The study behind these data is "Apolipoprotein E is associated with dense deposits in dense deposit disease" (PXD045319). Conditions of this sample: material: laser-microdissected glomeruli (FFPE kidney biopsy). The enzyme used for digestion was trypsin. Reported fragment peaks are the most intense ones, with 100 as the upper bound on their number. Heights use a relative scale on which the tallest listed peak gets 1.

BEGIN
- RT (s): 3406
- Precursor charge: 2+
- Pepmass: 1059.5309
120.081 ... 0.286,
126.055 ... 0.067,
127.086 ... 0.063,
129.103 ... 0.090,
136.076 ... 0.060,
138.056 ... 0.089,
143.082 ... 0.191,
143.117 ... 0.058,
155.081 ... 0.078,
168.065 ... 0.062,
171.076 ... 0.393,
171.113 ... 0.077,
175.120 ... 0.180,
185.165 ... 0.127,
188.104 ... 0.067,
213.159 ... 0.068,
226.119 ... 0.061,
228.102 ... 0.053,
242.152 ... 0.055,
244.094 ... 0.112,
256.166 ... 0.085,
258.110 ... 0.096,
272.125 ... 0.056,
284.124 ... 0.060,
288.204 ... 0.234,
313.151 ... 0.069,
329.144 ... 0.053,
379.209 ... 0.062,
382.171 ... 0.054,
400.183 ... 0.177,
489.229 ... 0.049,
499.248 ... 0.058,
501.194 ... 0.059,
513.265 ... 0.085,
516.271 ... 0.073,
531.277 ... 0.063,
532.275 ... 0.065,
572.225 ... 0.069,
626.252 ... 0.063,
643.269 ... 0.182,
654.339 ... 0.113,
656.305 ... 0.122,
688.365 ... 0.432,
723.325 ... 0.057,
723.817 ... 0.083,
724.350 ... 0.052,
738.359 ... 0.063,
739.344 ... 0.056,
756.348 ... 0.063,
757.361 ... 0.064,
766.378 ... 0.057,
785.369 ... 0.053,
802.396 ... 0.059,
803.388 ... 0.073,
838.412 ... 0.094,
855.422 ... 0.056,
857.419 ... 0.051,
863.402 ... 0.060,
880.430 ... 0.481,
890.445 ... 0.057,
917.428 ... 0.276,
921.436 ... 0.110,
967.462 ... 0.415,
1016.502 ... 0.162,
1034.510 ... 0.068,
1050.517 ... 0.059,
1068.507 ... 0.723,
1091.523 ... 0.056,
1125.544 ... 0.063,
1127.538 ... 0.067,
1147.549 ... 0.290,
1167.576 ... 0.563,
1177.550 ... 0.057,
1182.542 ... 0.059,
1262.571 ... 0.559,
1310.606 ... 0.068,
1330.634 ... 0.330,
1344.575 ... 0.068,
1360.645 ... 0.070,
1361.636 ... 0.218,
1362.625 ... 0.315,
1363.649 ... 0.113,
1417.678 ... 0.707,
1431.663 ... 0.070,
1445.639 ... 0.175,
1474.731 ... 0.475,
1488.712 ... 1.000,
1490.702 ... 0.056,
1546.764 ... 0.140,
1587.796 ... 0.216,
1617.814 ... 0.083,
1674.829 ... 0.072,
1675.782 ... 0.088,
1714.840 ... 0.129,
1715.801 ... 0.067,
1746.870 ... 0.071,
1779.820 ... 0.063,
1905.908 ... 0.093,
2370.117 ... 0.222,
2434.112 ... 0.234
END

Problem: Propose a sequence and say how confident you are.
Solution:
1. VISSGSVASYVTSPQ(+0.98)GFQFR 85%
2. VISSGSVASYVTSPQGFQ(+0.98)FR 10%
Too few site-determining ions to place the modification firmly.

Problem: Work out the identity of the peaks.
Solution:
175.120  y1
654.339  y5
880.430  y7
967.462  y8
1068.507  y9
1167.576  y10
1330.634  y11
1417.678  y12
1488.712  y13
1587.796  y14
1674.829  y15
1905.908  y18
213.159  b2
531.277  b6
863.402  y7-17
1714.840  y16-17
857.419  y16-18^2
513.265  b6-18
1779.820  b18-17
185.165  a2
1050.517  precursor-18^2
143.117  internal-VA-28
171.113  internal-VA
284.124  internal-PQ(+0.98)G
120.081  imm(F)
136.076  imm(Y)

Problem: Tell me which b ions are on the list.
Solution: b2 and b6.

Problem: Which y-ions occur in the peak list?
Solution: y1, y5, y7, y8, y9, y10, y11, y12, y13, y14, y15 and y18.